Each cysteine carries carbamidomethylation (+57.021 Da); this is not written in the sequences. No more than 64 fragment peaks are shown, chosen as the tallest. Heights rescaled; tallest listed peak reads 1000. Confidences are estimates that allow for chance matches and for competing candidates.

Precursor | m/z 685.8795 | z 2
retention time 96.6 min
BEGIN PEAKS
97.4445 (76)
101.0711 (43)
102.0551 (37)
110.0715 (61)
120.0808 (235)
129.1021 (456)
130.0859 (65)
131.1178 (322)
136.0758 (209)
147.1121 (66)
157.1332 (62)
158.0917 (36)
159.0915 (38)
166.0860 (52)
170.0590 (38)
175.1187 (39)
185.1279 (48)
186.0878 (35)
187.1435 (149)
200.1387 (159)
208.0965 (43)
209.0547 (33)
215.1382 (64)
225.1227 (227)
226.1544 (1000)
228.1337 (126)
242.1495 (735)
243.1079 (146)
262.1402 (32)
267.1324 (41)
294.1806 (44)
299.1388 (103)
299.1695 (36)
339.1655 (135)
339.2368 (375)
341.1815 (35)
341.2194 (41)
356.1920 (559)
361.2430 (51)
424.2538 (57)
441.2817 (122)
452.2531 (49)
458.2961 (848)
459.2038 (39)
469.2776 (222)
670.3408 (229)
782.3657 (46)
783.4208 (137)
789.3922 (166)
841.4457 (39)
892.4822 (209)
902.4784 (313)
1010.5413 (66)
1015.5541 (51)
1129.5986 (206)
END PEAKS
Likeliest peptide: IQNILSEDPKIT (prob. 99%)
Modifications: none
Chemical formula: C60H103N15O21
Calculated monoisotopic mass: 1369.7453 Da
Matched intensity: 65%
Backbone bonds with an ion: 6 of 11
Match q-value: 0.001
Measured neutral mass: 1369.744 Da
Peptide ends: one end was not made by the enzyme
Labelled peaks: 226.1544 -> int(PK) | 458.2961 -> y4 | 242.1495 -> b2 | 356.1920 -> b3 | 339.2368 -> int(PKI) | 902.4784 -> y8 | 225.1227 -> b2-17 | 469.2776 -> b4 | 1129.5986 -> y10 | 789.3922 -> y7 | 200.1387 -> int(NI-28) | 243.1079 -> int(QN) | 339.1655 -> b3-17 | 228.1337 -> int(NI) | 441.2817 -> a4 | 215.1382 -> y2-18 | 361.2430 -> y3 | 1015.5541 -> y9 | 452.2531 -> b4-17 | 101.0711 -> Q immonium | 341.2194 -> int(NIL) | 102.0551 -> y1-18 | 341.1815 -> int(DPK)

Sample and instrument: Digested with trypsin. The data come from Q Exactive Plus.